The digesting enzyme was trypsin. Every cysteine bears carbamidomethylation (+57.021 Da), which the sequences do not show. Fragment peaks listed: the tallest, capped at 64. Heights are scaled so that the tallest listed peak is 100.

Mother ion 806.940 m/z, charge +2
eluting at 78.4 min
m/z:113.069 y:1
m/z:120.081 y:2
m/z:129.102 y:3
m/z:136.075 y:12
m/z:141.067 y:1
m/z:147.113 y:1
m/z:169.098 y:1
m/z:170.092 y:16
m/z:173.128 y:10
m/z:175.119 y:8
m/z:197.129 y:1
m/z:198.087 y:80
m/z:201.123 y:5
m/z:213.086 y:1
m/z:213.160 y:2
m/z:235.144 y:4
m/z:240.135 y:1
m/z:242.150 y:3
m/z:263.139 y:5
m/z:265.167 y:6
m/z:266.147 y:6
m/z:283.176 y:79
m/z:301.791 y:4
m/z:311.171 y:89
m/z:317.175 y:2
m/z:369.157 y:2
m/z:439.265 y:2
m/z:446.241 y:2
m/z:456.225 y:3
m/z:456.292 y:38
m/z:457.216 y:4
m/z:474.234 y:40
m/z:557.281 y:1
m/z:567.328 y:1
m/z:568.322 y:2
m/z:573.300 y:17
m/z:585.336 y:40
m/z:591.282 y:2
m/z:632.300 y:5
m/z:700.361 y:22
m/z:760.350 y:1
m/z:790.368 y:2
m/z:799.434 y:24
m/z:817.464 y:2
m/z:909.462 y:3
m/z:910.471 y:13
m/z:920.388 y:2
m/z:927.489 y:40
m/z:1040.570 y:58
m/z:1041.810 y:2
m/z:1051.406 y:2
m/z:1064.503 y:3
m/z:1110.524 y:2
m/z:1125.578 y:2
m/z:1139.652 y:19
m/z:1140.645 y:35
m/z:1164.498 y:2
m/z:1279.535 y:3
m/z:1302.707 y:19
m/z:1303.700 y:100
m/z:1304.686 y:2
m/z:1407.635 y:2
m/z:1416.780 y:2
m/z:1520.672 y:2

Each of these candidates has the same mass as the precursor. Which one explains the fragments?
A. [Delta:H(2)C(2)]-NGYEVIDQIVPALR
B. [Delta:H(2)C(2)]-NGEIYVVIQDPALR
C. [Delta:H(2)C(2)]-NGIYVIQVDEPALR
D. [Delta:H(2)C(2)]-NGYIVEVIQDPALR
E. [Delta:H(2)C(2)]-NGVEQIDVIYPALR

[Delta:H(2)C(2)]-NGIYVIQVDEPALR, option C. Matched ions (b and y): 4 for A, 4 for B, 14 for C, 8 for D and 4 for E.

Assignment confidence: 90%
What each peak is:
- y1, 175.119
- y4, 456.292
- y5, 585.336
- y6, 700.361
- y7, 799.434
- y8, 927.489
- y9, 1040.570
- y10, 1139.652
- y11, 1302.707
- b1, 141.067
- b2, 198.087
- b3, 311.171
- b4, 474.234
- b5, 573.300
- y4-NH3, 439.265
- y5-H2O, 567.328
- y8-NH3, 910.471
- b4-H2O, 456.225
- a1, 113.069
- a2, 170.092
- a3, 283.176
- a4, 446.241
- internal-PA, 169.098
- internal-VI, 213.160
- internal-YV-CO, 235.144
- internal-IQ, 242.150
- internal-YV, 263.139
- Imm-Y, 136.075